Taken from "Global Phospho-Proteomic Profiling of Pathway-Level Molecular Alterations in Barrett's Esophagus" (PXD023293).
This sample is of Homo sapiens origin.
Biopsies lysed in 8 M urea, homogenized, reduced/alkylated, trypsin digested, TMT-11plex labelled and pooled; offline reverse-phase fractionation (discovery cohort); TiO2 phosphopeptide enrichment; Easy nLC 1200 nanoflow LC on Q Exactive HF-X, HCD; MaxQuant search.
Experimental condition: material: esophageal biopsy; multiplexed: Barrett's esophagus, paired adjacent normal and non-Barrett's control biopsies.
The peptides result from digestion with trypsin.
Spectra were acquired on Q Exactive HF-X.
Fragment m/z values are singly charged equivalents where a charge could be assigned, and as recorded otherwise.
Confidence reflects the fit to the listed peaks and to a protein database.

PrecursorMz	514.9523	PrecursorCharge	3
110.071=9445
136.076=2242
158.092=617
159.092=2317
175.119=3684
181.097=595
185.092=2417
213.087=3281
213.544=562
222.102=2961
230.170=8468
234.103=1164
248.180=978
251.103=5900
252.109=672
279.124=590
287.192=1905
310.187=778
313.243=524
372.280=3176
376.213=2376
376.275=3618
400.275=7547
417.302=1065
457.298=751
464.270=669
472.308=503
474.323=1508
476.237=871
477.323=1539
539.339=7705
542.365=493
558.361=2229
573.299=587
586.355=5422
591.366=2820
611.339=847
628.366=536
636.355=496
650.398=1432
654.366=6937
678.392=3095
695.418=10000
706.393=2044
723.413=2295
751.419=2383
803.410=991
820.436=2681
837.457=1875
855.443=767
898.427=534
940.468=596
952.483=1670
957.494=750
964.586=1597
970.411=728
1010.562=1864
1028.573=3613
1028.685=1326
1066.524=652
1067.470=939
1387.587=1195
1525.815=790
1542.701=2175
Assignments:
ion	m/z
H immonium	110.071
W immonium	159.092
cleaved tag	230.170
b1	287.192
a2	372.280
b2	400.275
y2	477.323
a3	558.361
b3	586.355
y3	591.366
a4	695.418
y4	706.393
b4	723.413
y5-NH3	803.410
y5	820.436
b5	837.457
y6-NH3	940.468
b6	952.483
y6	957.494
b7	1066.524
Match: (tmt)-GIWHNDNK(tmt)T
Match confidence: near certain, 99%
Molecular formula: C63[13C]8H109N17[15N]2O19
Precursor mass error: -0.4 ppm
Bonds covered: 7 of 8
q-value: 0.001
Protein's organism: Homo sapiens
Cleavage: one end was not made by the enzyme
Residues the ladder does not order: K8-T9